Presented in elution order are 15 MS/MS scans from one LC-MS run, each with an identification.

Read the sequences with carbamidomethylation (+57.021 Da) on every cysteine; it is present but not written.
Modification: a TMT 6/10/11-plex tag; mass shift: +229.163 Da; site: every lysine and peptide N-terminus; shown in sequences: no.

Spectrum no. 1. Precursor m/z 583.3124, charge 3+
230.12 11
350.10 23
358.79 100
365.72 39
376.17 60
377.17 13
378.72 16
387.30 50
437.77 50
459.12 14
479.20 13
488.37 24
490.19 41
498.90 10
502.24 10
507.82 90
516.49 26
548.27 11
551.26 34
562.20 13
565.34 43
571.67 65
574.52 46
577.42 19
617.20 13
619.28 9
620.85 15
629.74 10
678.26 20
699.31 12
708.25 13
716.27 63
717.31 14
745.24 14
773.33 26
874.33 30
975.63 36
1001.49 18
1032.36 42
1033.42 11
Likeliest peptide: NTATQETGPENK (very high)
Monoisotopic mass: 1746.9154 Da
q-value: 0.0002
Order not fixed by the main ion series: N1-T4, E6-T7
Ions assigned:
376.17 → y1+
490.19 → y2+
619.28 → y3+
716.27 → y4+
358.79 → y4++
773.33 → y5+
387.30 → y5++
502.24 → y7++
617.20 → b4+
745.24 → b5+
488.37 → b7++
1032.36 → b8+
565.34 → b9++
629.74 → b10++
699.31 → y4-NH3+
479.20 → b7-H2O++
507.82 → b8-H2O++
620.85 → b10-H2O++
437.77 → y6++ or b6++
874.33 → y6+ or b6+
577.42 → prec-H2O+++
377.17 → y1+ isotope
1033.42 → b8+ isotope

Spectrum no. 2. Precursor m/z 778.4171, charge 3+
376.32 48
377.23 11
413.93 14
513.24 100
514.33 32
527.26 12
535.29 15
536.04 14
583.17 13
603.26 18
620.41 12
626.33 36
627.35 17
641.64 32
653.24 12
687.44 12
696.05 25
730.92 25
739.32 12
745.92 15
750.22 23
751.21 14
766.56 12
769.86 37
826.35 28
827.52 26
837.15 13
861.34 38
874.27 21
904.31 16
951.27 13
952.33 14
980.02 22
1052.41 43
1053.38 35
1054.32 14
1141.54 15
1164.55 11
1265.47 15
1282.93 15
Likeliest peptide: NMQFSNTPDSGVSLLHK (very high)
Monoisotopic mass: 2332.2251 Da
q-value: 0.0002
Order not fixed by the main ion series: N1-M2, S5-N6, P8-D9, S10-V12
Ions assigned:
376.32 → y1+
513.24 → y2+
626.33 → y3+
739.32 → y4+
826.35 → y5+
413.93 → y5++
535.29 → y8++
641.64 → y10++
620.41 → y15+++
603.26 → b3+
750.22 → b4+
951.27 → b6+
1052.41 → b7+
377.23 → y1+ isotope
514.33 → y2+ isotope
627.35 → y3+ isotope
751.21 → b4+ isotope
1053.38 → b7+ isotope

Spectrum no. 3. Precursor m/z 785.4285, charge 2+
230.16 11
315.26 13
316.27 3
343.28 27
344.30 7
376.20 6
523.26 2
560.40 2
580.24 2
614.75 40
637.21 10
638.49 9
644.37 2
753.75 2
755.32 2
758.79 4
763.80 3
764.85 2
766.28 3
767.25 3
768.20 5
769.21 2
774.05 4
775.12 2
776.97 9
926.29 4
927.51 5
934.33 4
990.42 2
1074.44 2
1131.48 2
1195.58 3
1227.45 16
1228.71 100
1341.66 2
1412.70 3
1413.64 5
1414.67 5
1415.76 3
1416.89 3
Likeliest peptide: IPGFCEGGFK (very high)
Monoisotopic mass: 1568.8427 Da
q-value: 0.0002
Order not fixed by the main ion series: P2-F4
Ions assigned:
376.20 → y1+
523.26 → y2+
580.24 → y3+
637.21 → y4+
766.28 → y5+
926.29 → y6+
1227.45 → y9+
614.75 → y9++
343.28 → b1+
990.42 → b7+
315.26 → a1+

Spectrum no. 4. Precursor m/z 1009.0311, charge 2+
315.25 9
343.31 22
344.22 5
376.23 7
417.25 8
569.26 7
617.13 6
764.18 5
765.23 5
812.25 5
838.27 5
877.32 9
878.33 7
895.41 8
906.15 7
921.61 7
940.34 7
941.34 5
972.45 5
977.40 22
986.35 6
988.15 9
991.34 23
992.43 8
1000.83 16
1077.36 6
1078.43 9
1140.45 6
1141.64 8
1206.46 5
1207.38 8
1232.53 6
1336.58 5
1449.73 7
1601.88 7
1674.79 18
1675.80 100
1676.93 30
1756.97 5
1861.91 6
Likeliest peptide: IPELEEAELFAEGQGR (very high)
Monoisotopic mass: 2016.0367 Da
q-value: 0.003
Order not fixed by the main ion series: P2-E3, L4-E5, A7-E8, A11-E12, G13-R16
Ions assigned:
417.25 → y4+
617.13 → y6+
764.18 → y7+
877.32 → y8+
1077.36 → y10+
1206.46 → y11+
1674.79 → y15+
343.31 → b1+
569.26 → b3+
940.34 → b6+
1140.45 → b8+
315.25 → a1+
1000.83 → prec-NH3++
941.34 → b6+ isotope

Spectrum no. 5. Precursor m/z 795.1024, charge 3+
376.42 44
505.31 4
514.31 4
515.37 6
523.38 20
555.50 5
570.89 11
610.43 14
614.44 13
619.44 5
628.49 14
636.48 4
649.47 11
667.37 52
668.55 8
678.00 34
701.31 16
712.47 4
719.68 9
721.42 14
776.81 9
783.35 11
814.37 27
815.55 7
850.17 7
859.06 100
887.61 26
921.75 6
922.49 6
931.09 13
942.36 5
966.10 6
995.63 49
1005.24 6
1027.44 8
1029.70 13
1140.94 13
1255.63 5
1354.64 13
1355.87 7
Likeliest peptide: LGDVSPTQIDVSQFGSFK (very high)
Monoisotopic mass: 2382.2837 Da
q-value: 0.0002
Order not fixed by the main ion series: L1-D3, P6-Q8
Ions assigned:
376.42 → y1+
523.38 → y2+
610.43 → y3+
667.37 → y4+
814.37 → y5+
942.36 → y6+
1029.70 → y7+
515.37 → b3+
614.44 → b4+
701.31 → b5+
1027.44 → b8+
514.31 → b8++
570.89 → b9++
1255.63 → b10+
628.49 → b10++
1354.64 → b11+
678.00 → b11++
721.42 → b12++
859.06 → b14++
887.61 → b15++
931.09 → b16++
505.31 → y2-H2O+
649.47 → y4-H2O+
619.44 → b10-H2O++
712.47 → b12-H2O++
850.17 → b14-H2O++
995.63 → b17-H2O++
668.55 → y4+ isotope
815.55 → y5+ isotope

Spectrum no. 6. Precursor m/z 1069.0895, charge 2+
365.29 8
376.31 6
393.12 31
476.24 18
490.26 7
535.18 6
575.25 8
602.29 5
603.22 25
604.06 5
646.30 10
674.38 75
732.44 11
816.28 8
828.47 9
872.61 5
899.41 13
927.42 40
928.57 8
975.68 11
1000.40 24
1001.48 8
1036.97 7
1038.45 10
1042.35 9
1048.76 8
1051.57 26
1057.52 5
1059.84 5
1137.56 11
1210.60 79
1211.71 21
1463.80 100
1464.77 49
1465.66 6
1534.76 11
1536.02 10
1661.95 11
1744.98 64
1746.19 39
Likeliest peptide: YPLAPGVPLPSPQDLMGR (very high)
Monoisotopic mass: 2136.1604 Da
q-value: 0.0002
Order not fixed by the main ion series: P5-G6, P8-L9, P10-S11, P12-D14, L15-R18
Ions assigned:
476.24 → y4+
816.28 → y7+
1000.40 → y9+
1210.60 → y11+
1463.80 → y14+
732.44 → y14++
1534.76 → y15+
1744.98 → y17+
393.12 → b1+
490.26 → b2+
603.22 → b3+
674.38 → b4+
828.47 → b6+
927.42 → b7+
1137.56 → b9+
1661.95 → b14+
365.29 → a1+
575.25 → a3+
899.41 → a7+
646.30 → a4+ or y12-H2O++
604.06 → b3+ isotope
928.57 → b7+ isotope
1001.48 → y9+ isotope
1211.71 → y11+ isotope
1464.77 → y14+ isotope

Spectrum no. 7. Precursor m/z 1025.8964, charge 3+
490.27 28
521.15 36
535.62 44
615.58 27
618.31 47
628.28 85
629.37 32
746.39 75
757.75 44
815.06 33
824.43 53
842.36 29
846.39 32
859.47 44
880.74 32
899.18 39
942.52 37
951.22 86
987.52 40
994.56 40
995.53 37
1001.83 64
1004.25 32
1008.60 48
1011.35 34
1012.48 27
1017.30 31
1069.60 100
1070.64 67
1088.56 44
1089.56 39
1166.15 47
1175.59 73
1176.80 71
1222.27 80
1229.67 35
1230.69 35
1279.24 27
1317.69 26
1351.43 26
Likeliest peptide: LTLAPVYTSPQLDMSCPLLQQNK (very high)
Monoisotopic mass: 3074.6550 Da
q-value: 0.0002
Order not fixed by the main ion series: L1-A4, P5-V6, P10-L12, P17-L18, N22-K23
Ions assigned:
490.27 → y2+
618.31 → y3+
746.39 → y4+
859.47 → y5+
1069.60 → y7+
615.58 → y8++
951.22 → y14++
994.56 → y15++
628.28 → b4+
824.43 → b6+
987.52 → b7+
1088.56 → b8+
1175.59 → b9+
757.75 → b12++
815.06 → b13++
880.74 → b14++
1004.25 → b16++
842.36 → y5-NH3+
1229.67 → y8+ or b20++
629.37 → b4+ isotope
1070.64 → y7+ isotope

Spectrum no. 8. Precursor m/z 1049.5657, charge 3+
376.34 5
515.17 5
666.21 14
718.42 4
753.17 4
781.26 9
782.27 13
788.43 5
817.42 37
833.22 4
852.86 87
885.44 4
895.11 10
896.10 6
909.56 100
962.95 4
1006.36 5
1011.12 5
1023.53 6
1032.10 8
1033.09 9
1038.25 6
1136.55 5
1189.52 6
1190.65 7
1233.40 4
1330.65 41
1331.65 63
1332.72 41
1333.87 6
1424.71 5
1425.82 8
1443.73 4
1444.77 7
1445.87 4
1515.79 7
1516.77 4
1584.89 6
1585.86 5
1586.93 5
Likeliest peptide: LQYLQGDYTLHAAIPPLEEVYSLQR (high)
Monoisotopic mass: 3145.6651 Da
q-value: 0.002
Order not fixed by the main ion series: L1-L10, P15-L17, E18-V20, Y21-R25
Ions assigned:
666.21 → y5+
1023.53 → y8+
1330.65 → y11+
1443.73 → y12+
1424.71 → b10+
781.26 → b11++
817.42 → b12++
852.86 → b13++
1425.82 → y12-H2O+

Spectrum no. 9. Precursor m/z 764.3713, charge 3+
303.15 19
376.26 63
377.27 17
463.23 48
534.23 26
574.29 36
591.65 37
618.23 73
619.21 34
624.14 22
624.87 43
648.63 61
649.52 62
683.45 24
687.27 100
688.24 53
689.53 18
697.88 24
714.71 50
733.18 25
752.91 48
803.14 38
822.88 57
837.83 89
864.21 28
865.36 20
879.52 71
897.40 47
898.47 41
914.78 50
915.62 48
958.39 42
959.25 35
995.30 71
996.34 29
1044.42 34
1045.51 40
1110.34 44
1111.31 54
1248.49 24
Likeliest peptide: NVMIPIFHDMMDWEQR (very high)
Monoisotopic mass: 2290.0900 Da
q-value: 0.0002
Order not fixed by the main ion series: N1-M3, P5-I6, W13-E14, Q15-R16
Ions assigned:
303.15 → y2+
618.23 → y4+
733.18 → y5+
864.21 → y6+
995.30 → y7+
1110.34 → y8+
624.14 → y9++
697.88 → y10++
803.14 → y12++
574.29 → b3+
687.27 → b4+
897.40 → b6+
1044.42 → b7+
591.65 → b8++
648.63 → b9++
714.71 → b10++
837.83 → b12++
619.21 → y4+ isotope
688.24 → b4+ isotope
996.34 → y7+ isotope

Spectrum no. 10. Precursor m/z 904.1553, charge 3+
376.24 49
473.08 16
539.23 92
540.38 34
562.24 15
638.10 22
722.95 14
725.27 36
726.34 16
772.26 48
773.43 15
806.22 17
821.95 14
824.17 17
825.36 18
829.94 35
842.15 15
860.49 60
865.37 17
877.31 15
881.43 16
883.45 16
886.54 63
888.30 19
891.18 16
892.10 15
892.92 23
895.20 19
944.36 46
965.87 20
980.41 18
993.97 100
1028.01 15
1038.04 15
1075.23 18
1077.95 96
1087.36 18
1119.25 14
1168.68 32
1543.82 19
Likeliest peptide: EGGFPQELWLGVSADAVSVYK (high)
Monoisotopic mass: 2709.4420 Da
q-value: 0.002
Order not fixed by the main ion series: E1-G3, F4-L8, W9-V12, S13-D15
Ions assigned:
376.24 → y1+
539.23 → y2+
638.10 → y3+
725.27 → y4+
824.17 → y5+
895.20 → y6+
1119.25 → y18++
473.08 → b3+
1087.36 → b8+
772.26 → b12++
944.36 → b16++
993.97 → b17++
877.31 → y6-H2O+
1028.01 → b18-H2O++
806.22 → b13-H2O++ or y5-H2O+
540.38 → y2+ isotope
726.34 → y4+ isotope

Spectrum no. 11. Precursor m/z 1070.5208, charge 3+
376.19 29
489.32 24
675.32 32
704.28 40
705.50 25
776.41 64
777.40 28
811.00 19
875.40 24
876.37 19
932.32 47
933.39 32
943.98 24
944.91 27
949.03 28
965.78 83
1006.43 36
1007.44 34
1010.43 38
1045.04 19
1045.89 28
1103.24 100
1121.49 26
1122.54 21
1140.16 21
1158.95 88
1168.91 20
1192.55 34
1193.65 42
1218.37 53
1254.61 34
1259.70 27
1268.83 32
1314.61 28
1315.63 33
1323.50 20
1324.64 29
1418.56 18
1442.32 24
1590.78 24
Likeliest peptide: VFLDNNPWVCDCHMADMVTWLK (very high)
Monoisotopic mass: 3208.5372 Da
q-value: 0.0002
Order not fixed by the main ion series: V1-D4, P7-V9, C10-D11, C12-H13, M17-V18
Ions assigned:
376.19 → y1+
489.32 → y2+
675.32 → y3+
776.41 → y4+
1006.43 → y6+
1121.49 → y7+
1192.55 → y8+
1323.50 → y9+
811.00 → y11++
704.28 → b4+
932.32 → b6+
1314.61 → b9+
943.98 → b13++
1045.04 → b15++
1158.95 → b17-H2O++
875.40 → y5+ or b12++
777.40 → y4+ isotope
933.39 → b6+ isotope
1122.54 → y7+ isotope

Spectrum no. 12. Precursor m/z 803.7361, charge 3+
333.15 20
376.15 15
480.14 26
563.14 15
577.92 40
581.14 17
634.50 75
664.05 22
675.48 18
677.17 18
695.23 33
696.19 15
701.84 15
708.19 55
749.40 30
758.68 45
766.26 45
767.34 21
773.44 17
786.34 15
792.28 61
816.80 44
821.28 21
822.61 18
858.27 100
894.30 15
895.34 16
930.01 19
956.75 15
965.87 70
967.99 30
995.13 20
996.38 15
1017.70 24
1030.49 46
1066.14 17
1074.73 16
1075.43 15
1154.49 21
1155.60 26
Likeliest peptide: YAEDIFGELFTQANTFASR (very high)
Monoisotopic mass: 2408.1851 Da
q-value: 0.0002
Order not fixed by the main ion series: Y1-D4, F6-E8, F10-T11, S18-R19
Ions assigned:
333.15 → y3+
480.14 → y4+
581.14 → y5+
695.23 → y6+
766.26 → y7+
894.30 → y8+
708.19 → b4+
821.28 → b5+
1154.49 → b8+
577.92 → b8++
634.50 → b9++
758.68 → b11++
822.61 → b12++
858.27 → b13++
965.87 → b15++
1074.73 → b17++
677.17 → y6-H2O+
749.40 → b11-H2O++
696.19 → y6+ isotope
767.34 → y7+ isotope

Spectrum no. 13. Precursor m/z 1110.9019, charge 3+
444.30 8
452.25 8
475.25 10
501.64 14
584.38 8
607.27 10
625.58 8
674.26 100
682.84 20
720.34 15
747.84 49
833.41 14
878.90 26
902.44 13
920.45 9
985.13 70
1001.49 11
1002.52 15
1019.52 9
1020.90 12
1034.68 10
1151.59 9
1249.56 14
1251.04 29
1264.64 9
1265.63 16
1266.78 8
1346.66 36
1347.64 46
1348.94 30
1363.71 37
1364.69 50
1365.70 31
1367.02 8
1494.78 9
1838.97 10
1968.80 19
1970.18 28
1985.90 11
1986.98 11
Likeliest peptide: VDYILSVMNVPDFDFPPEFYEHAK (very high)
Monoisotopic mass: 3329.6724 Da
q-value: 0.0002
Order not fixed by the main ion series: V1-D2, M8-N9, P11-D12, F13-D14, P17-E21, H22-K24
Ions assigned:
584.38 → y3+
1249.56 → y8+
625.58 → y8++
1346.66 → y9+
674.26 → y9++
747.84 → y10++
878.90 → y12++
444.30 → b2+
607.27 → b3+
720.34 → b4+
833.41 → b5+
920.45 → b6+
1019.52 → b7+
1264.64 → b9+
1363.71 → b10+
902.44 → b6-H2O+
1002.52 → b7-NH3+
1001.49 → b7-H2O+ or y23+++

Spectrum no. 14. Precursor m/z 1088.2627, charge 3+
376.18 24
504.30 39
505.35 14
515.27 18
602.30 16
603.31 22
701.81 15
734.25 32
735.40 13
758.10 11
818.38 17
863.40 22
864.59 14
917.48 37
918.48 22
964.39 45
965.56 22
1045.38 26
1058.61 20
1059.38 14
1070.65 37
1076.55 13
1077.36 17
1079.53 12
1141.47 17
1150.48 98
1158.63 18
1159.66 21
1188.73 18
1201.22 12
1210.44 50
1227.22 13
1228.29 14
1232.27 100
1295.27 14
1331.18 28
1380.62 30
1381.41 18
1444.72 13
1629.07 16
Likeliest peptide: FAGLSLVQLNELLEDEGQLTEMVQK (very high)
Monoisotopic mass: 3261.7572 Da
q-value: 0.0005
Order not fixed by the main ion series: F1-V7, Q8-L9, N10-L12, L13-L19
Ions assigned:
376.18 → y1+
504.30 → y2+
603.31 → y3+
734.25 → y4+
863.40 → y5+
964.39 → y6+
917.48 → b7+
1158.63 → b9+
758.10 → b12++
1150.48 → b19++
1331.18 → b22++
1380.62 → b23++
1444.72 → b24++
818.38 → b6+ or y12++
505.35 → y2+ isotope
735.40 → y4+ isotope
864.59 → y5+ isotope
918.48 → b7+ isotope
965.56 → y6+ isotope

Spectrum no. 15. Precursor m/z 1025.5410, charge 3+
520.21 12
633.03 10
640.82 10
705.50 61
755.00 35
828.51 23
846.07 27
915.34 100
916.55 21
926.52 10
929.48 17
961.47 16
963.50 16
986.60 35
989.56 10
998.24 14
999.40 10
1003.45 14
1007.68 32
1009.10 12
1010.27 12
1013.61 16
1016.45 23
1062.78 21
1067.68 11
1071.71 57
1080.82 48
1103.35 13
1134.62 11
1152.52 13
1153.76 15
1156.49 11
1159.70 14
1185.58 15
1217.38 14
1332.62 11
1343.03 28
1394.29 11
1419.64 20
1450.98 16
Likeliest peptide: LLHFVEAIQEVFSDNSTPLSNLSER (very high)
Monoisotopic mass: 3073.5923 Da
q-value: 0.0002
Order not fixed by the main ion series: L1-A7, E10-V11, P18-L19, S20-L22, S23-E24
Ions assigned:
915.34 → y8+
1016.45 → y9+
1103.35 → y10+
1217.38 → y11+
1332.62 → y12+
1419.64 → y13+
520.21 → b7++
1152.52 → b8+
640.82 → b9++
755.00 → b11++
828.51 → b12++
929.48 → b14++
986.60 → b15++
1080.82 → b17++
1185.58 → b19++
1343.03 → b22++
1450.98 → b24++
1134.62 → b8-H2O+
1071.71 → b17-H2O++
705.50 → b10++ or y6+

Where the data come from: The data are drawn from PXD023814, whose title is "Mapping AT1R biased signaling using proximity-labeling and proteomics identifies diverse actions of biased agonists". The sample is from Homo sapiens. Sample details: material: cells (streptavidin-enriched proximity-labeled proteins); genotype: doxycycline-inducible AT1R-APEX overexpression; extract: biotin-streptavidin enrichment; method: TMT multiplexed labeling, Orbitrap. Peptides were generated by digestion with trypsin. Ions fragmented via CID. MS2 resolution: low (0.5 m/z tolerance).